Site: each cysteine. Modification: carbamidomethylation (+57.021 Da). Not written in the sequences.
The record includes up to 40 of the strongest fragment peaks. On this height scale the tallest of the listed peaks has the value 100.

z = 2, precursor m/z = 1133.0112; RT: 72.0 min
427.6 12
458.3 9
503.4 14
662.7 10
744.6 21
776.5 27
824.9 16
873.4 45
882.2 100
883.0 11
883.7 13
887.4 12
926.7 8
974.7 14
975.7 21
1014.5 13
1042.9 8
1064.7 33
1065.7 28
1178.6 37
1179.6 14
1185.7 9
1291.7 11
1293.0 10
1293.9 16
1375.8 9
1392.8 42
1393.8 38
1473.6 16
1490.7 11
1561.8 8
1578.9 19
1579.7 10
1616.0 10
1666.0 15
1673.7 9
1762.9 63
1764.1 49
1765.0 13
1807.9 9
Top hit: GMGAWPSWTLNCQNSDTLAR
Posterior probability: 90%
Mass error: -1.1 ppm; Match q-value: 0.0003; Taxon: Sus scrofa; Neutral mass: 2264.008 Da; Order not fixed by the main ion series: G1-W5, C12-Q13, S15-R20
Ions assigned: b5 at 503.4 | y6 at 662.7 | y7 at 776.5 | b8 at 873.4 | y15++ at 882.2 | b9 at 974.7 | y9 at 1064.7 | y9 M+1 at 1065.7 | y10 at 1178.6 | y10 M+1 at 1179.6 | y11 at 1291.7 | y12-NH3 at 1375.8 | y12 at 1392.8 | y12 M+1 at 1393.8 | y13-NH3 at 1561.8 | y13 at 1578.9 | y13 M+1 at 1579.7 | y14 at 1666.0 | b15-NH3 at 1673.7 | y15 at 1762.9 | y15 M+1 at 1764.1

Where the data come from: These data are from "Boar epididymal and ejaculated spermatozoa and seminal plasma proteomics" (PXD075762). Sample from Sus scrofa domesticus. SDS protein extraction, SDS-PAGE (4-20%) cut into 20 bands, in-gel digestion, C18 zip-tip cleanup; nanoLC (PepMap C18 50 cm, 90 min gradient) on LTQ Orbitrap Velos, positive DDA top-20 CID. Experimental condition: strain: Pietrain; material: epididymal spermatozoa; health: mature fertile; fraction: gel band 18; extract: SDS extraction, SDS-PAGE in-gel tryptic digest. Proteolytic enzyme: trypsin. Run on LTQ Orbitrap Velos, fragmented with CID. Fragment tolerance: 0.5 m/z.